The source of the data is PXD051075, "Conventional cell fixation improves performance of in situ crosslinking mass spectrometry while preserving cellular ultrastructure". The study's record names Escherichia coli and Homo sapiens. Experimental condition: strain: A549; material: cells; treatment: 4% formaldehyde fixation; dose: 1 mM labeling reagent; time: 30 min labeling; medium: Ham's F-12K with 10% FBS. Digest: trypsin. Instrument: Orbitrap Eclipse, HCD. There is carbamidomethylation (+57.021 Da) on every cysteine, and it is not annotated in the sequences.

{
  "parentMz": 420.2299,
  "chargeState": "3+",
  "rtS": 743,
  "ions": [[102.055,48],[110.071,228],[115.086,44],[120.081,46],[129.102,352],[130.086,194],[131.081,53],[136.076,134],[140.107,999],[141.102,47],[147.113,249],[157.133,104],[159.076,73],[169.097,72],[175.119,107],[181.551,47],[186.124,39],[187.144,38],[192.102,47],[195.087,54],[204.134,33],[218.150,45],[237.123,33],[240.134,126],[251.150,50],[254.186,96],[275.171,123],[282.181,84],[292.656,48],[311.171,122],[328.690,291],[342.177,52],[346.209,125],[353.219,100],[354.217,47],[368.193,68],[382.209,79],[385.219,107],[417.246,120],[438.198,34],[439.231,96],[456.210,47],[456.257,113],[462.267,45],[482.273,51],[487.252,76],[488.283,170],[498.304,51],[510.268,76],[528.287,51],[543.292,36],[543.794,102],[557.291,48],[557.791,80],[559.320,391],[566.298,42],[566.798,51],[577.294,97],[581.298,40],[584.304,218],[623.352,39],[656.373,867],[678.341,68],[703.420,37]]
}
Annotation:
147.113 y1
204.134 y2
131.081 y3 2+
559.320 y5
656.373 y6
328.690 y6 2+
129.102 y1-H2O
130.086 y1-NH3
186.124 y2-H2O
115.086 a2
353.219 internal APK(+56.03)
510.268 internal PK(+56.03)NGG
Top candidate: AASSSKAPK(+56.03)NGGK (low, 40%)
Neutral mass: 1257.668 Da